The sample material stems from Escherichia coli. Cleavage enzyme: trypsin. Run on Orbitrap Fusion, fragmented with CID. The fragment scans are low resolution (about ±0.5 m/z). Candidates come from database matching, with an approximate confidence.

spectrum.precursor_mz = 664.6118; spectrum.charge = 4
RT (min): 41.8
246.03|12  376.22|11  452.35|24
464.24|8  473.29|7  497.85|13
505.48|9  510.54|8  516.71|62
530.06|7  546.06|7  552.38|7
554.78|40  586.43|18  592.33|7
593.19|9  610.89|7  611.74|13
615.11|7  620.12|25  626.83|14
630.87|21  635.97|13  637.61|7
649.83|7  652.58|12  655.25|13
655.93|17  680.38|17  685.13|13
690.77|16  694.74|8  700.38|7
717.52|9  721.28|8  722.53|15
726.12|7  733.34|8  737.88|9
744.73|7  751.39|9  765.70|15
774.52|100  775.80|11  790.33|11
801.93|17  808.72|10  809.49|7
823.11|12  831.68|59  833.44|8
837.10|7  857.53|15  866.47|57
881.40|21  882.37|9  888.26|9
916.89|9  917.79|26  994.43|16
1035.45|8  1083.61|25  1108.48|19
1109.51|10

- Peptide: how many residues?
  Number of residues: 17.

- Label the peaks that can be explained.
  376.22 is y1 +K[TMT6plex]; 586.43 is y3 +PI; 530.06 is y5 2+ +DK[TMT6plex]; 726.12 is y8 2+ +NDY; 774.52 is y9 2+ +P; 516.71 is y9 3+; 831.68 is y10 2+ +N; 888.26 is y11 2+ +I; 592.33 is y11 3+; 721.28 is b5; 881.40 is b6 +C[Carbamidomethyl]; 994.43 is b7 +I; 1108.48 is b8 +N; 1035.45 is b14 2+; 790.33 is b12-H2O 2+; 554.78 is b8 2+ or y10 3+; 882.37 is b6 M+1; 1109.51 is b8 M+1

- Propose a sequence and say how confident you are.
  [TMT6plex]-FGATDC[Carbamidomethyl]INPNDYDK[TMT6plex]PIK[TMT6plex], probability 0.99

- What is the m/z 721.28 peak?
  The peak at m/z 721.28 is the ion b5, which here means the first 5 residues (FGATD), charge 1+.

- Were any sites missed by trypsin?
  None.

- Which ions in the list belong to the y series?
  y1, y3, y5, y8, y9, y10 and y11.